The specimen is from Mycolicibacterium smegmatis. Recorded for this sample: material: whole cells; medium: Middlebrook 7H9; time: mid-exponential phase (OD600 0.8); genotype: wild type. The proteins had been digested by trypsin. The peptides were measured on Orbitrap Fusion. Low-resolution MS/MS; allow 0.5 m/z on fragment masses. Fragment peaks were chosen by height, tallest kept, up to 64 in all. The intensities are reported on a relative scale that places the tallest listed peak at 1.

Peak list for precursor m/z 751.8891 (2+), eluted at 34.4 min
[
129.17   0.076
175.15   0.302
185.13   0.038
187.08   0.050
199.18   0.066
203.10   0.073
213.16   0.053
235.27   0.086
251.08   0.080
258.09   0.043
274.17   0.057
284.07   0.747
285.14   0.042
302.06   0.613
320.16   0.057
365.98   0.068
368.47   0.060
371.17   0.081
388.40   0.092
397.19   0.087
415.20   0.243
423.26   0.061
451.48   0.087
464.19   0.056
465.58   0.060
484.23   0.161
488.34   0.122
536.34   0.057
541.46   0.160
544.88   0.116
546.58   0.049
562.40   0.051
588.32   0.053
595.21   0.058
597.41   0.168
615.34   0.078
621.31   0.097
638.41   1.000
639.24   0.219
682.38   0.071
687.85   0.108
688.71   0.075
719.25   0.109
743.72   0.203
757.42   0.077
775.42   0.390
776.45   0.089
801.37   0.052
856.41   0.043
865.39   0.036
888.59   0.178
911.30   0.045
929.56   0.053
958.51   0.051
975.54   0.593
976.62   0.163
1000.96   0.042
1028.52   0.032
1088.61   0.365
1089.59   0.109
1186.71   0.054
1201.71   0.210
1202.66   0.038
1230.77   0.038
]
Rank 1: DSVILSLHPHNDR, 99%
Modified residues: none
Elemental formula: C64H103N21O21
Theoretical neutral mass: 1501.7637 Da
Mass error: -0.1 ppm
Intensity explained: 76%
Cleavages seen: 7 of 12
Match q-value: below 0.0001
Protein match: 2-isopropylmalate synthase (leuA, I7GGA0)
Species: Mycolicibacterium smegmatis
Residues whose order the peaks leave open: D1-S2, P9-R13
Peak annotations: 175.15 = y1 or a2, 185.13 = b2-H2O, 203.10 = b2, 274.17 = a3, 284.07 = b3-H2O, 302.06 = b3, 388.40 = y6++, 397.19 = b4-H2O, 415.20 = b4, 488.34 = y8++, 541.46 = y4 or b10-H2O++, 544.88 = y9++, 597.41 = b6-H2O, 615.34 = b6, 621.31 = y5-NH3, 638.41 = y5, 639.24 = y5 isotope, 743.72 = prec-NH3++, 757.42 = y6-H2O, 775.42 = y6, 776.45 = y6 isotope, 865.39 = b8, 888.59 = y7, 958.51 = y8-NH3, 975.54 = y8, 976.62 = y8 isotope, 1088.61 = y9, 1089.59 = y9 isotope, 1201.71 = y10, 1202.66 = y10 isotope